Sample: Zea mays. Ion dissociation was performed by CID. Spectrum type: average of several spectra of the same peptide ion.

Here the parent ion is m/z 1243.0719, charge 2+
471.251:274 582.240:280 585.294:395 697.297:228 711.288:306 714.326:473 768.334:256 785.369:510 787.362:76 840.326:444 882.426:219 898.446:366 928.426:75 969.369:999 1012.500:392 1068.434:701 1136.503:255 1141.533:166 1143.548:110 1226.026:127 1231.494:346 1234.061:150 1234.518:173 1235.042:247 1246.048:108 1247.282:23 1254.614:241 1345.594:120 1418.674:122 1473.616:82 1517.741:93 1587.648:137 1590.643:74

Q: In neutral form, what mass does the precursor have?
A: 2484.129 Da [(m/z − 1.00728) × 2].

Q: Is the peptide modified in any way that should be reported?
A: No modifications to list.

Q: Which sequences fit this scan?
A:
* NVSAVNEALNELYVEEEDYER	99%

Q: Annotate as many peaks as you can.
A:
  471.251 b(5)
  582.240 y(4)
  585.294 b(6)
  697.297 b(7)-NH3
  711.288 y(5)
  714.326 b(7)
  768.334 b(8)-NH3
  785.369 b(8)
  840.326 y(6)
  898.446 b(9)
  969.369 y(7)
  1012.500 b(10)
  1068.434 y(8)
  1136.503 y(19) 2+
  1141.533 b(11)
  1231.494 y(9)
  1234.061 prec-H2O 2+
  1234.518 prec-NH3 2+
  1254.614 b(12)
  1473.616 y(11)
  1587.648 y(12)

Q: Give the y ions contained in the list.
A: y4, y5, y6, y7, y8, y9, y11, y12 and y19.

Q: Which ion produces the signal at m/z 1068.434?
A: m/z 1068.434 is identified as y(8), representing the last 8 residues (VEEEDYER), charge 1+.